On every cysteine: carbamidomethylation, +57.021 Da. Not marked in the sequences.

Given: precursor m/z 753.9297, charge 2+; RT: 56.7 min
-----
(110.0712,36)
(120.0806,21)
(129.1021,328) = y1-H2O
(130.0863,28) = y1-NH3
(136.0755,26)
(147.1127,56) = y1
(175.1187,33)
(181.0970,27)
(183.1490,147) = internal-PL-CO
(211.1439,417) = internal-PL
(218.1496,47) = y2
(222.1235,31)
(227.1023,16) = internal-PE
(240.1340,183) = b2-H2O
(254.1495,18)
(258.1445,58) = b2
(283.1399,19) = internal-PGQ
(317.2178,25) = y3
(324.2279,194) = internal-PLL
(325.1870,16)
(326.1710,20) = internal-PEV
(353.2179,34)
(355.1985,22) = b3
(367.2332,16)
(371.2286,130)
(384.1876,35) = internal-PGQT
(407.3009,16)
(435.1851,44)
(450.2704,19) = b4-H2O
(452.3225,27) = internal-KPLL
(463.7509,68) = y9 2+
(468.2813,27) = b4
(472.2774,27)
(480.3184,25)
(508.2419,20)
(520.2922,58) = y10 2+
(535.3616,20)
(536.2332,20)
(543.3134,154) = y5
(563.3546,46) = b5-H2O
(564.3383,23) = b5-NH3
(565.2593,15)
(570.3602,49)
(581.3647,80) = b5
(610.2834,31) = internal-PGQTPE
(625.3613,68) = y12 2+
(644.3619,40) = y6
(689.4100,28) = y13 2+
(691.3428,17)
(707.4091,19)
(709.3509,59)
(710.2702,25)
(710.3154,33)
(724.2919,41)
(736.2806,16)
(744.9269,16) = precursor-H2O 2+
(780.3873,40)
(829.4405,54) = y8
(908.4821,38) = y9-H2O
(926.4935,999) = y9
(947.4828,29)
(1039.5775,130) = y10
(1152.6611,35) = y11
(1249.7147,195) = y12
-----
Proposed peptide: EKPLLPGQTPEVAK, high
Mods: none
Elemental formula: C68H115N17O21
Calculated monoisotopic mass: 1505.8453 Da
Precursor mass error: -0.3 ppm
Matched intensity: 81%
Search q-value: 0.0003
Protein match: Protein NDRG2 (NDRG2, Q3ZBA8)
Location: 12-25
Neutral mass: 1505.845 Da
Peptide ends: one end was not made by the enzyme
Stretches of unproven order: G7-Q8, P10-E11

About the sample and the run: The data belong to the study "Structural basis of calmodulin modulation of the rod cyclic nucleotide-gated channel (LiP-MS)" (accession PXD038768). The sample material stems from Bos taurus. The sample: material: rod outer segment membranes. The digest was prepared with trypsin. Data were collected with HCD fragmentation on Orbitrap Exploris 480.